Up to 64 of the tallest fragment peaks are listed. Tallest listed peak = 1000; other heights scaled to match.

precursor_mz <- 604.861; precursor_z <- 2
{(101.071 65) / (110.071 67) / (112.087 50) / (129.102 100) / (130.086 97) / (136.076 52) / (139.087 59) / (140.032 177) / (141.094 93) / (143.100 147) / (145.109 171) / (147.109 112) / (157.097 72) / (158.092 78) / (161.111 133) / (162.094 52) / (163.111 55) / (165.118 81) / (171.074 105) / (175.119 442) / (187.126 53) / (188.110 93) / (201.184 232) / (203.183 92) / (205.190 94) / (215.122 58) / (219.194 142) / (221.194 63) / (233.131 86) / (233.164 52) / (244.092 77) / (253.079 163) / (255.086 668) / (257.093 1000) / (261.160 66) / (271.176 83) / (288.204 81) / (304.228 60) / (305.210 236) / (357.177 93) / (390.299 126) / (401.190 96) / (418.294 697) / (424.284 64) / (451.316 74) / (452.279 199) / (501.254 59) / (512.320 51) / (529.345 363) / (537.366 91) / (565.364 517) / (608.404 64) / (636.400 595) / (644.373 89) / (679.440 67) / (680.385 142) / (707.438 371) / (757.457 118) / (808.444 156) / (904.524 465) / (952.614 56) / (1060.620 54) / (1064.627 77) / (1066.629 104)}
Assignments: 175.119: y(1) +R | 288.204: y(2) +L | 529.345: y(4) +QI | 644.373: y(5) +D | 757.457: y(6) +L | 452.279: b(1) +(itraq8)-F | 565.364: b(2) +L | 680.385: b(3) +D | 808.444: b(4) +Q | 158.092: y(1)-NH3 | 271.176: y(2)-NH3 | 512.320: y(4)-NH3 | 424.284: a(1) | 537.366: a(2) | 357.177: int(LDQ) | 101.071: immonium Q | 112.087: immonium R-NH3 | 305.210: cleaved tag
Assignment: (itraq8)-FLDQILR (confidence 90%)
Bonds covered: 6 of 6; Source protein: Cullin family profile domain-containing protein (PTTT1_LOCUS46899, A0A8J9X6G8); Organism: Phaeodactylum tricornutum

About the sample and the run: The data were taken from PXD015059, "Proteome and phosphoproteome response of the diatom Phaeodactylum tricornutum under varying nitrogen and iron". Species sampled: Phaeodactylum tricornutum. Recorded for this sample: material: cells. The proteins underwent trypsin digestion. Instrument of acquisition: LTQ Orbitrap Velos.